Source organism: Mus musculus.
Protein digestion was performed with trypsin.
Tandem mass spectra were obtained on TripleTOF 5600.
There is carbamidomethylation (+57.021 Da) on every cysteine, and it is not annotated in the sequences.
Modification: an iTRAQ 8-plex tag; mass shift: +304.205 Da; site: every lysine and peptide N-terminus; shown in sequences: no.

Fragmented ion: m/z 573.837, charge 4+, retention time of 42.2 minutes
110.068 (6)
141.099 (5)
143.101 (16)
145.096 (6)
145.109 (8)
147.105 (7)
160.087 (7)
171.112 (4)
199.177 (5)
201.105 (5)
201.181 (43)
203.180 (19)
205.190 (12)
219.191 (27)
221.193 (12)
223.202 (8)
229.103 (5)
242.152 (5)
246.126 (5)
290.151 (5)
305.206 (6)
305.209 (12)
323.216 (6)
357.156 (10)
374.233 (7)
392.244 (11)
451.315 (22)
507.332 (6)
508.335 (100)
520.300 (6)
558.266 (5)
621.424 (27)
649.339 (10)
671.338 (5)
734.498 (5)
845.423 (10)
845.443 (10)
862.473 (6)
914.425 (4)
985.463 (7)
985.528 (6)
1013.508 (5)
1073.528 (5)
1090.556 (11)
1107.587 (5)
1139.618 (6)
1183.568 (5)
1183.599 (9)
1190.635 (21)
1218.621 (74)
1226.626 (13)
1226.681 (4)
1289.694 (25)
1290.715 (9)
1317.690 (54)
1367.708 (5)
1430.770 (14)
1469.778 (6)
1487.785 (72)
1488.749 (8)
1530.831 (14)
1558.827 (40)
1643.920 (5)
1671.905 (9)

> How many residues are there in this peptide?
Length: 16 residues.

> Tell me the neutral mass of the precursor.
2291.319 Da, found by subtracting 1.00728 from the m/z and multiplying the difference by 4.

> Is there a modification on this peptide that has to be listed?
No, none to report.

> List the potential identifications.
SQEGRPMQVIGALIGK
Confidence: firm, 99%

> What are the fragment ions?
internal IG at 171.112; tag ion at 305.209; internal PMQ at 357.156; b1 at 392.244; y1 at 451.315; y2 at 508.335; b2 at 520.300; y3 at 621.424; b3 at 649.339; y4 at 734.498; b5-NH3 at 845.443; b5 at 862.473; b7-NH3 at 1073.528; b7 at 1090.556; b8 at 1218.621; a9 at 1289.694; b9 at 1317.690; b10 at 1430.770; b11-H2O at 1469.778; b11 at 1487.785; a12 at 1530.831; b12 at 1558.827; a13 at 1643.920; b13 at 1671.905

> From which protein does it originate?
COP9 signalosome complex subunit 6 (Cops6, O88545), residues 57 to 72.

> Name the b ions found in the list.
b1, b2, b3, b5, b7, b8, b9, b10, b11, b12 and b13.